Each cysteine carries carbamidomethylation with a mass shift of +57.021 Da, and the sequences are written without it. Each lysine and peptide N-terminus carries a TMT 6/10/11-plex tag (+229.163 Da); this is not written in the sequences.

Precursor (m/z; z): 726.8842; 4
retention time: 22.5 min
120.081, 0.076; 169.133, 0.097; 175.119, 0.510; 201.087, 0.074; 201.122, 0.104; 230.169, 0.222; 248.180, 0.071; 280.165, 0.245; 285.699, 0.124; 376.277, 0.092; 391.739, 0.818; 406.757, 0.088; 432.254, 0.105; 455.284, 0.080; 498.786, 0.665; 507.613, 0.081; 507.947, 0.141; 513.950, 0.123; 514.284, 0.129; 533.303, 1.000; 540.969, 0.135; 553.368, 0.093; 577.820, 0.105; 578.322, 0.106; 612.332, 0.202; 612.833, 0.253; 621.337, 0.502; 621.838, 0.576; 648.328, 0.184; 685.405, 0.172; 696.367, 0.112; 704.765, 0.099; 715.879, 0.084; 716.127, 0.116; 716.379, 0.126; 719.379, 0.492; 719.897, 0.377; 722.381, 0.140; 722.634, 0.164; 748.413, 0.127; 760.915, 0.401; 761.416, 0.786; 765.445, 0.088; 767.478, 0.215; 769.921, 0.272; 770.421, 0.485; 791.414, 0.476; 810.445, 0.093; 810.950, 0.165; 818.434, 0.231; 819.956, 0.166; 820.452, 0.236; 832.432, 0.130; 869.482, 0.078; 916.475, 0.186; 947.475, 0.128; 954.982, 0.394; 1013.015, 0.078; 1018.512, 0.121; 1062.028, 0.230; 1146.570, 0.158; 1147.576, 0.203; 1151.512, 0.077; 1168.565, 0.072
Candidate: none found
Precursor neutral mass: 2903.508 Da

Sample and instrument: Sample organism: Qipengyuania flava. The study asks how the cold-seep bacterium Erythrobacter flavus 21-3, which lacks the Sox complex, oxidises thiosulfate and makes zero-valent sulfur. TMT proteomics compared cells grown in 2216E medium with or without 40 mM thiosulfate, harvested at 18 h and 36 h, in three biological replicates. Candidate genes were then tested with knockout mutants. Recorded for this sample: strain: 21-3; genome: CP032228; material: cells; genotype: wild type; medium: 2216E marine broth in artificial seawater. The proteins underwent trypsin digestion. Recorded with HCD fragmentation (instrument: Q Exactive Plus).